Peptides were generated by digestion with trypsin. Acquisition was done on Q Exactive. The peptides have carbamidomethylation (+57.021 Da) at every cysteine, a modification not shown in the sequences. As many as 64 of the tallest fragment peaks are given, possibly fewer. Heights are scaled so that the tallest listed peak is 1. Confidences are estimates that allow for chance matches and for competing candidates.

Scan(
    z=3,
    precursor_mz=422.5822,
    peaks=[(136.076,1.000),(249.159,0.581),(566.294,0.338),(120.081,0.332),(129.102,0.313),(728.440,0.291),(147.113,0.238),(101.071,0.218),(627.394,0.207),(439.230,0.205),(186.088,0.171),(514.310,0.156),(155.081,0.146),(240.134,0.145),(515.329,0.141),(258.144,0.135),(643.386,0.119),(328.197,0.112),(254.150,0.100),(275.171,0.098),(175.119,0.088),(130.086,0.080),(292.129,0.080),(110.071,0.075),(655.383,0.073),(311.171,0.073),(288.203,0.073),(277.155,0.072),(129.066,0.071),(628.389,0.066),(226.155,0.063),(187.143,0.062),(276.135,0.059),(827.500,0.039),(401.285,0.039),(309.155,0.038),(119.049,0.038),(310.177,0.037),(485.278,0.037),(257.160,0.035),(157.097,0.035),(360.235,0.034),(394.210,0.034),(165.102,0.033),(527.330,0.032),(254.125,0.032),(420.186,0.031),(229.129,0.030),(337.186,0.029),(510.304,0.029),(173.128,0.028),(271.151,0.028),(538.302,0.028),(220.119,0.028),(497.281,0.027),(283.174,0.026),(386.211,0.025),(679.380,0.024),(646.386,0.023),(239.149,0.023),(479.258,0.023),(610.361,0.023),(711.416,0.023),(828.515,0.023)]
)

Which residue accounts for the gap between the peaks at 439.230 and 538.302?
The gap is 99.072, which matches valine (V), residue mass 99.068.

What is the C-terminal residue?
K = lysine.

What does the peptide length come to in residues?
Its length is 12 residues.

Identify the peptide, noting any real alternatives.
PGVGQVTLNRPK
Estimated confidence: almost certain

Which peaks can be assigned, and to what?
imm. Q = 101.071, y1-H2O = 129.102, y1-NH3 = 130.086, y1 = 147.113, b2 = 155.081, a3 = 226.155, b3 = 254.150, a4 = 283.174, b4 = 311.171, b5 = 439.230, y4-NH3 = 497.281, a6 = 510.304, y4 = 514.310, b6 = 538.302, y5-NH3 = 610.361, y5 = 627.394, y6-NH3 = 711.416, y6 = 728.440

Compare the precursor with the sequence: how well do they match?
The deviation from the calculated m/z of 422.5823 is -0.3 ppm.

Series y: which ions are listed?
y1, y4, y5 and y6.